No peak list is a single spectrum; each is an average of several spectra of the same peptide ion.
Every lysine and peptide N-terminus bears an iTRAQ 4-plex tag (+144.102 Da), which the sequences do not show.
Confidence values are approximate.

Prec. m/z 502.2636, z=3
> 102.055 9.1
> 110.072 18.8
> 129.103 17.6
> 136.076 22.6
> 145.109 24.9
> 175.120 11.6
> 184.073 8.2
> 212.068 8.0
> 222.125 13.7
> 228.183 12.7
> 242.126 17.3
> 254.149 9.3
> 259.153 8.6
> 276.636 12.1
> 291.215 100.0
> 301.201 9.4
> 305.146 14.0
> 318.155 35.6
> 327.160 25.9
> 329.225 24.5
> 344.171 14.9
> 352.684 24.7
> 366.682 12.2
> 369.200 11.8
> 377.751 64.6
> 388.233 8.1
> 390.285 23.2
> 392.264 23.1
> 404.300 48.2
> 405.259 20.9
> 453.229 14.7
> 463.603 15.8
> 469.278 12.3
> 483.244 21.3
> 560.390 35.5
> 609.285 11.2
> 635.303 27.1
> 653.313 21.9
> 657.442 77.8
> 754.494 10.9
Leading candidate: SHNS(+79.97)TPPGVIK
Probability: 85%
Alternative assignments: SHNST(+79.97)PPGVIK [10%]
These differ only in where the modification sits.
PTMs: phosphorylation on S4 | Elemental formula: C57[13C]6H106N17[15N]2O21P
Peak assignments for the first candidate: [(291.22, "y(1) +K"), (404.30, "y(2) +I"), (560.39, "y(4) +GV"), (657.44, "y(5) +P"), (329.23, "y(5)^2"), (754.49, "y(6) +P"), (377.75, "y(6)^2"), (369.20, "b(2) +SH"), (483.24, "b(3) +N"), (242.13, "b(3)^2"), (276.64, "b(4)-98^2"), (653.31, "b(5)-98"), (327.16, "b(5)-98^2"), (254.15, "PGV internal"), (110.07, "H immonium"), (145.11, "whole tag")]

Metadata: The sample under study is from Plasmodium falciparum. Precursor fragmentation: HCD.